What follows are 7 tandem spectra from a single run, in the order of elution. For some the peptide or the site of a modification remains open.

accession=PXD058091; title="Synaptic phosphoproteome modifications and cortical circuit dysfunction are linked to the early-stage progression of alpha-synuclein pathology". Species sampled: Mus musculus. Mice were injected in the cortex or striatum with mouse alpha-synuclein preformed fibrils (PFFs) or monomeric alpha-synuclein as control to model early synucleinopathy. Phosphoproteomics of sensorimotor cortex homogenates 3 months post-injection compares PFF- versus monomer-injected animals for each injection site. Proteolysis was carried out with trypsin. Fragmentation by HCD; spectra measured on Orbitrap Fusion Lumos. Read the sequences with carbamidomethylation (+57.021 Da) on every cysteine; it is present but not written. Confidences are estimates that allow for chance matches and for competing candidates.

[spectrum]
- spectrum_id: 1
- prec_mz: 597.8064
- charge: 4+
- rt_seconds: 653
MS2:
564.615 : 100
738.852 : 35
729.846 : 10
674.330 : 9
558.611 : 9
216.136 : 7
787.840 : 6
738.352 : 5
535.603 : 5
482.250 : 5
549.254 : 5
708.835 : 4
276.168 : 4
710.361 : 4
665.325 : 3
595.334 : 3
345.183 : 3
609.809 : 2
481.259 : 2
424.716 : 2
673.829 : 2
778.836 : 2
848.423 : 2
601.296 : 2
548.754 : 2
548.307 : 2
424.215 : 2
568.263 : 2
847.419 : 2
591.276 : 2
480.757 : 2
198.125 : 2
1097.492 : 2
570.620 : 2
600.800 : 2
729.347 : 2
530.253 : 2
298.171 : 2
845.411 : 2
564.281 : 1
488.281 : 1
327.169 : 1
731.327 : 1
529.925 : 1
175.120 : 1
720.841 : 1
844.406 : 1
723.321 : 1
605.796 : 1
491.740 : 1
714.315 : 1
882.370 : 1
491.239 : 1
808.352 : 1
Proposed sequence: unassigned
Observed mass: 2387.196 Da

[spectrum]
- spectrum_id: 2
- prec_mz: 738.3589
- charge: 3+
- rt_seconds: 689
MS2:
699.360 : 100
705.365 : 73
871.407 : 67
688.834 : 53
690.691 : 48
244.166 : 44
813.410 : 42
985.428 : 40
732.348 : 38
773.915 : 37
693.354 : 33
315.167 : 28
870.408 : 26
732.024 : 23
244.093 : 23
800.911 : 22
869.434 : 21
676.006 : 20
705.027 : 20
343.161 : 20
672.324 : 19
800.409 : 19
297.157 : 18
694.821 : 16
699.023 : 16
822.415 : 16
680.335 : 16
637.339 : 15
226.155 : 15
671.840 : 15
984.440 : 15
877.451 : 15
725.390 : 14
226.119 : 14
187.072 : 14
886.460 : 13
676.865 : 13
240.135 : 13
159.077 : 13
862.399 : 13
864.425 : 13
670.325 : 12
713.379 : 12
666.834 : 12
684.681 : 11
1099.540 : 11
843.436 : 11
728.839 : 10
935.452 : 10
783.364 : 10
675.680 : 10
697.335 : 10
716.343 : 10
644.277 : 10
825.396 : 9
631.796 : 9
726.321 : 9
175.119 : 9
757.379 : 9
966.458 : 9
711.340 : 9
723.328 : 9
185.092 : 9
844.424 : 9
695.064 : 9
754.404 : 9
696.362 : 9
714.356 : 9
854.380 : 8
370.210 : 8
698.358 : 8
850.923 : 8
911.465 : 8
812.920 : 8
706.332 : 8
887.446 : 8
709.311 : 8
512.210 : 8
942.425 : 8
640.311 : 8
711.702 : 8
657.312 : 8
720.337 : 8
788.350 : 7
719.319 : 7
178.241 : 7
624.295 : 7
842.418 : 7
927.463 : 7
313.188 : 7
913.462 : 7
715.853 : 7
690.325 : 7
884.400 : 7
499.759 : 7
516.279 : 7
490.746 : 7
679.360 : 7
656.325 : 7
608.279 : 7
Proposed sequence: ADGVKPQTNSTKN(deam)SSAITS(ph)PK picked at isotope +1 0.90
Observed mass: 2212.055 Da (M+1 peak)
Interpreted peaks:
* 159.077 = a_2
* 187.072 = b_2
* 226.155 = y_2-H2O
* 244.093 = b_3
* 244.166 = y_2
* 313.188 = y_3-H3PO4
* 315.167 = a_4
* 343.161 = b_4
* 490.746 = b_10-H2O 2+
* 512.210 = y_4
* 608.279 = y_5-NH3
* 671.840 = b_13 2+
* 676.006 = y_19 3+
* 696.362 = b_7
* 705.365 = precursor-H3PO4 3+
* 732.024 = precursor-H2O 3+
* 732.348 = precursor-NH3 3+
* 783.364 = y_7
* 822.415 = y_16-H3PO4 2+
* 842.418 = b_17-NH3 2+
* 850.923 = b_17 2+
* 862.399 = y_16-H2O 2+
* 870.408 = y_8
* 871.407 = y_16 2+
* 886.460 = y_17-H3PO4 2+
* 887.446 = y_9-H3PO4
* 911.465 = b_9
* 935.452 = y_17 2+
* 985.428 = y_9
* 1099.540 = b_11

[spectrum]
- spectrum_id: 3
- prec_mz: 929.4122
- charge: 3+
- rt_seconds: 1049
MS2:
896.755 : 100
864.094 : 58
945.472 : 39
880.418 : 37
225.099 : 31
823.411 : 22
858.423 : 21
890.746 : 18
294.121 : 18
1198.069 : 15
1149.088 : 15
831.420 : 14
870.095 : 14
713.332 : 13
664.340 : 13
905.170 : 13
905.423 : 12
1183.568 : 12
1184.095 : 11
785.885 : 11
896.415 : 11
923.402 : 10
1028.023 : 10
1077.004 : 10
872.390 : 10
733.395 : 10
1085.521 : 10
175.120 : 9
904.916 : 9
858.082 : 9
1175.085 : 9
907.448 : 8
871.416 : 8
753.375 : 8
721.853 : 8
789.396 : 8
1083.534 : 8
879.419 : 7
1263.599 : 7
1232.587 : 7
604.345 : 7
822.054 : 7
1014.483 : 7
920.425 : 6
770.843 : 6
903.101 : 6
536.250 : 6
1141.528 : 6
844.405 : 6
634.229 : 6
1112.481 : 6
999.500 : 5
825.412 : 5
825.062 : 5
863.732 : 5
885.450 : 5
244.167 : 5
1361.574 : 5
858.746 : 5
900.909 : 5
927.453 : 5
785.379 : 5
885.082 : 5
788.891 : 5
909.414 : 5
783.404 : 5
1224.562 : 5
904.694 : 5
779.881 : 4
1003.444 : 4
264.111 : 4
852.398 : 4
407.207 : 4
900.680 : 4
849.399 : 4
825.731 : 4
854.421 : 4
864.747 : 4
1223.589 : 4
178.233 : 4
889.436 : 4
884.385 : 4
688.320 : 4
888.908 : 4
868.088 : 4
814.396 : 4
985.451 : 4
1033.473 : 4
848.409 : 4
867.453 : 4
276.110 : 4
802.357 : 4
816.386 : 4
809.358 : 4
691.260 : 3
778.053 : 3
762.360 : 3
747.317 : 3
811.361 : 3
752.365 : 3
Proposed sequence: SHS(ph)LEGPSKGSVN(deam)GGKAS(ph)PDESQTLR 0.90
Precursor mass error: +6.8 ppm
Observed mass: 2785.215 Da
Interpreted peaks:
* 175.120 = y_1
* 225.099 = b_2
* 294.121 = b_3-H3PO4
* 407.207 = b_4-H3PO4
* 536.250 = b_5-H3PO4
* 604.345 = y_5
* 634.229 = b_5
* 664.340 = y_13-H3PO4 2+
* 691.260 = b_6
* 713.332 = y_13 2+
* 721.853 = y_14-H3PO4 2+
* 733.395 = y_6
* 753.375 = b_16-H3PO4 2+
* 770.843 = y_14 2+
* 788.891 = b_17-H3PO4 2+
* 789.396 = b_17-H3PO4 2+ iso1
* 802.357 = b_16 2+
* 811.361 = y_15-H2O 2+
* 848.409 = y_7
* 872.390 = b_18-H3PO4 2+
* 896.755 = precursor-H3PO4 3+
* 907.448 = y_18-H3PO4 2+
* 923.402 = precursor-H2O 3+
* 927.453 = y_8-H2O
* 945.472 = y_8
* 999.500 = y_20-H3PO4 2+
* 1003.444 = b_9
* 1014.483 = y_9-H3PO4
* 1028.023 = y_21-H3PO4 2+
* 1077.004 = y_21 2+
* 1085.521 = y_10-H3PO4
* 1112.481 = y_9
* 1141.528 = y_22 2+
* 1149.088 = y_23-H3PO4 2+
* 1198.069 = y_23 2+
* 1232.587 = y_24-H3PO4 2+
* 1263.599 = b_13-H3PO4
* 1361.574 = b_13

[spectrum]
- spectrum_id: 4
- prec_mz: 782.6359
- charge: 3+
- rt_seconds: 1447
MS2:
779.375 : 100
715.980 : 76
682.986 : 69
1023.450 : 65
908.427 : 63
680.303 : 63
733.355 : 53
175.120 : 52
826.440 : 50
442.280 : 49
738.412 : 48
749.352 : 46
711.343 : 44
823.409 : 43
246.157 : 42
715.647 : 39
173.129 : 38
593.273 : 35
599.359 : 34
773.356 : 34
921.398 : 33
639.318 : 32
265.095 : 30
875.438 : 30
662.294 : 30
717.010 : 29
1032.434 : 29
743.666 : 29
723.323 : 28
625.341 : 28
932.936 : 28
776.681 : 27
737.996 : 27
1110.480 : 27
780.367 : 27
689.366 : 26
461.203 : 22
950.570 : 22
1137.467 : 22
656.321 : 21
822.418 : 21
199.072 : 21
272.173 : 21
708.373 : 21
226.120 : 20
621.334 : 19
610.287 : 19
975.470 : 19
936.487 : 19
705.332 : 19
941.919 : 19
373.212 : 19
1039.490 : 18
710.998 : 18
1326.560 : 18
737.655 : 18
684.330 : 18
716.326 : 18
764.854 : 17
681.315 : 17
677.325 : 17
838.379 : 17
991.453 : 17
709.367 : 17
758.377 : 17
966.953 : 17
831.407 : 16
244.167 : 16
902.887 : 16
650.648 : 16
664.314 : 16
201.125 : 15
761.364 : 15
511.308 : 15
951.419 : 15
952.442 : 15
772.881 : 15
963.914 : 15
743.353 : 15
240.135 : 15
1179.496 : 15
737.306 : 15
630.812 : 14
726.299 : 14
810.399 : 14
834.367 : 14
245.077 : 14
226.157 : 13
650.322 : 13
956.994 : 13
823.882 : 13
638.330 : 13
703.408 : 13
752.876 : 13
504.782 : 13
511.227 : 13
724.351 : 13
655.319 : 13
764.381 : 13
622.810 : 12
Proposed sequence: RASYDSVEDSSES(ph)ENS(ph)PVAR picked at isotope +1 0.90
Observed mass: 2344.886 Da (M+1 peak)
Interpreted peaks:
* 175.120 = y_1
* 246.157 = y_2
* 442.280 = y_4
* 461.203 = y_8-H3PO4 2+
* 511.308 = y_5-H3PO4
* 593.273 = b_5
* 625.341 = y_6-H3PO4
* 662.294 = b_6-H2O
* 680.303 = b_6
* 723.323 = y_6
* 761.364 = b_7-H2O
* 779.375 = b_7
* 834.367 = y_7-H2O
* 908.427 = b_8
* 921.398 = y_8-H3PO4
* 1023.450 = b_9
* 1110.480 = b_10
* 1137.467 = y_10-H3PO4
* 1179.496 = b_11-H2O
* 1326.560 = b_12

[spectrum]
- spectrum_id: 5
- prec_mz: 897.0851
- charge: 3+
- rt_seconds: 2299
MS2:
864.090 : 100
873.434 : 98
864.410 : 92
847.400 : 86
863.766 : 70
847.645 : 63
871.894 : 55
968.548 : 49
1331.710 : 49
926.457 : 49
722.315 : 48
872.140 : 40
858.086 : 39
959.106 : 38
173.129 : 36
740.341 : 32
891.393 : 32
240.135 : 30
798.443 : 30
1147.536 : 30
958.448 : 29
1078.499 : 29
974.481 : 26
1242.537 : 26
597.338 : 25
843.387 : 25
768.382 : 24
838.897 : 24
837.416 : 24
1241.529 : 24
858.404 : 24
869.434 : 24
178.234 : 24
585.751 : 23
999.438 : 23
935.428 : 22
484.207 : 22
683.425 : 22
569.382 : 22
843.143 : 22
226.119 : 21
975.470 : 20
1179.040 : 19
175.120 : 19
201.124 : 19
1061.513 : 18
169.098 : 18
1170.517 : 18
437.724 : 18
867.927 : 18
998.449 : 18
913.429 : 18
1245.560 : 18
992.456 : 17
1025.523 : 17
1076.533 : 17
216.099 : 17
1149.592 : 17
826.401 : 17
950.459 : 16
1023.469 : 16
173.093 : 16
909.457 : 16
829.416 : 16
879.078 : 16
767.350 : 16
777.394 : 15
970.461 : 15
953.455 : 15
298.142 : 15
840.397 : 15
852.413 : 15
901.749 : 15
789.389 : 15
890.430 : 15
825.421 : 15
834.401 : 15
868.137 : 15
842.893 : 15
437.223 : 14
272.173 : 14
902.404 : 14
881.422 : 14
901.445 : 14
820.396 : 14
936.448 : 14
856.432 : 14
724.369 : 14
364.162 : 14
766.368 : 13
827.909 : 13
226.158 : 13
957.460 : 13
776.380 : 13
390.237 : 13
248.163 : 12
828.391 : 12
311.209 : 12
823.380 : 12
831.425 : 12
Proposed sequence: TQAQHSSPGEM(ox)ASS(ph)PQGLDNPALLR picked at isotope +1 0.60 / TQAQHSSPGEM(ox)AS(ph)SPQGLDNPALLR picked at isotope +1 0.15 / other 0.25
Observed mass: 2688.233 Da (M+1 peak)
Interpreted peaks under the best match:
* 175.120 = y_1
* 569.382 = y_5
* 585.751 = b_11 2+
* 597.338 = y_11 2+
* 683.425 = y_6
* 722.315 = b_7-H2O
* 724.369 = y_13 2+
* 740.341 = b_7
* 798.443 = y_7
* 864.090 = precursor-H3PO4 3+
* 968.548 = y_9
* 1023.469 = b_10
* 1241.529 = b_12
* 1242.537 = b_12 iso1

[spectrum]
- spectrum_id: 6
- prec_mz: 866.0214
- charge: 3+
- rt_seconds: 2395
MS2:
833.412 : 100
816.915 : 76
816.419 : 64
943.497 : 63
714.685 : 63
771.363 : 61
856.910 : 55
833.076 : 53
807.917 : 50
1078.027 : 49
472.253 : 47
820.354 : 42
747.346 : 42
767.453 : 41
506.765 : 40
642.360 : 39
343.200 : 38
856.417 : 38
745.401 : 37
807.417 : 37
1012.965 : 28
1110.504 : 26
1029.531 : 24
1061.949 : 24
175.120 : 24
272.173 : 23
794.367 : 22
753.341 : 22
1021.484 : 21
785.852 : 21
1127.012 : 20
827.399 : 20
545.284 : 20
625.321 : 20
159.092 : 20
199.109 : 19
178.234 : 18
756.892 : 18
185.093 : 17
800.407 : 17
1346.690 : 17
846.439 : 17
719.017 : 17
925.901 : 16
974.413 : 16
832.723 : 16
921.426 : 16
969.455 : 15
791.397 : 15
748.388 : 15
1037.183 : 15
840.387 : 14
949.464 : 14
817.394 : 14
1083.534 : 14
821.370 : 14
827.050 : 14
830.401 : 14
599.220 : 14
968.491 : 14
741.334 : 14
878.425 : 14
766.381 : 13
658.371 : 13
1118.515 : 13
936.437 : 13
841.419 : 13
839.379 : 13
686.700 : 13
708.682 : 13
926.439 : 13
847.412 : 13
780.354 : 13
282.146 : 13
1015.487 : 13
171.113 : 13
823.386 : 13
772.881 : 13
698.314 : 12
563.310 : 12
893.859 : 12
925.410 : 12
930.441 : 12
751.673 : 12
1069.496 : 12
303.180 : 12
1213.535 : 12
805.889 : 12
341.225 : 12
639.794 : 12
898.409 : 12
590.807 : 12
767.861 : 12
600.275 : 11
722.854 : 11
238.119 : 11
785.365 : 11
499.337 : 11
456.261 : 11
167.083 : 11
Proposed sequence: AAPTTSSSSS(ph)PPS(ph)PAS(ph)PTSLNQGAR 0.25 / AAPTTS(ph)SSSSPPS(ph)PAS(ph)PTSLNQGAR 0.15 / AAPTTSS(ph)SSSPPS(ph)PAS(ph)PTSLNQGAR 0.15 / AAPTTSSS(ph)SSPPS(ph)PAS(ph)PTSLNQGAR 0.10 / other 0.35
Observed mass: 2595.042 Da
Interpreted peaks under the best match:
* 175.120 = y_1
* 303.180 = y_3
* 472.253 = y_9 2+
* 506.765 = y_10-H3PO4 2+
* 545.284 = y_5
* 590.807 = y_12-H3PO4 2+
* 639.794 = y_12 2+
* 658.371 = y_6
* 745.401 = y_7
* 771.363 = y_15-H3PO4 2+
* 820.354 = y_15 2+
* 846.439 = y_8
* 943.497 = y_9
* 1110.504 = y_10

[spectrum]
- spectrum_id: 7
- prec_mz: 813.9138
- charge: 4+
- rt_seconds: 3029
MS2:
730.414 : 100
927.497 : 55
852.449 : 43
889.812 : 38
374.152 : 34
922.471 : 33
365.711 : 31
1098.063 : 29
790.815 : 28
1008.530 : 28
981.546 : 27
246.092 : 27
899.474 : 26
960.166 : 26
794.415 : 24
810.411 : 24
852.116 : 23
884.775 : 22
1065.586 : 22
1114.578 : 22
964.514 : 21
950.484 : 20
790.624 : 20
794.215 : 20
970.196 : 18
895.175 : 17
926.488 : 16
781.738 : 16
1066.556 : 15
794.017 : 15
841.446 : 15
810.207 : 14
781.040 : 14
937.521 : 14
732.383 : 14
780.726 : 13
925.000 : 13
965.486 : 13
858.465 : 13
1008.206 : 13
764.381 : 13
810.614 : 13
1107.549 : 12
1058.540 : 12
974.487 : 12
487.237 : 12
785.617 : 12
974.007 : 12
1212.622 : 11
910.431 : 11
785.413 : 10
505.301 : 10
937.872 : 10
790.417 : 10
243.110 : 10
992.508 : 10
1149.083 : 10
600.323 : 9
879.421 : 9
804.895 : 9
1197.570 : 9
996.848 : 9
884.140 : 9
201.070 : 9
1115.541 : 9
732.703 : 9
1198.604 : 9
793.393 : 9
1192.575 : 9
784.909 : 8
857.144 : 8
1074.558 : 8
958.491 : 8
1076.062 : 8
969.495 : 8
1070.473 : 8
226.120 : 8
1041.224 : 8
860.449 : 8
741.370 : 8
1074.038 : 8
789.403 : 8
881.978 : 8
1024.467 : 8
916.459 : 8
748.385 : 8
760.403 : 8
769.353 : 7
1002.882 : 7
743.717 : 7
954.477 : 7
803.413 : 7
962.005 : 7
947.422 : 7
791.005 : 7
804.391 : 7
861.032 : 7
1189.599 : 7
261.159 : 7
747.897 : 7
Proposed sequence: MNQLLS(ph)RTPALS(ph)PQRPLTTQQPQSGTLK picked at isotope +1 0.35 / MNQLLSRT(ph)PALS(ph)PQRPLTTQQPQSGTLK picked at isotope +1 0.25 / MNQLLS(ph)RTPALSPQRPLT(ph)TQQPQSGTLK picked at isotope +1 0.10 / MNQLLSRT(ph)PALSPQRPLT(ph)TQQPQSGTLK picked at isotope +1 0.05 / other 0.25
Observed mass: 3251.626 Da (M+1 peak)
Interpreted peaks under the best match:
* 246.092 = b_2
* 365.711 = y_7 2+
* 374.152 = b_3
* 487.237 = b_4
* 505.301 = y_5
* 600.323 = b_5
* 730.414 = y_7
* 841.446 = y_8-NH3
* 858.465 = y_8
* 881.978 = y_16-NH3 2+
* 884.775 = y_23 3+
* 916.459 = b_23 3+
* 922.471 = y_24 3+
* 925.000 = y_17-H3PO4 2+
* 926.488 = b_8-H3PO4
* 927.497 = b_8-H3PO4 iso1
* 960.166 = y_25 3+
* 965.486 = y_17-NH3 2+
* 969.495 = y_9-NH3
* 974.007 = y_17 2+
* 981.546 = y_18-H3PO4 2+
* 1024.467 = b_8
* 1065.586 = y_20-H3PO4 2+
* 1074.038 = b_18-H2O 2+
* 1114.578 = y_20 2+
* 1192.575 = b_10
* 1197.570 = b_20 2+
* 1212.622 = b_21-H3PO4 2+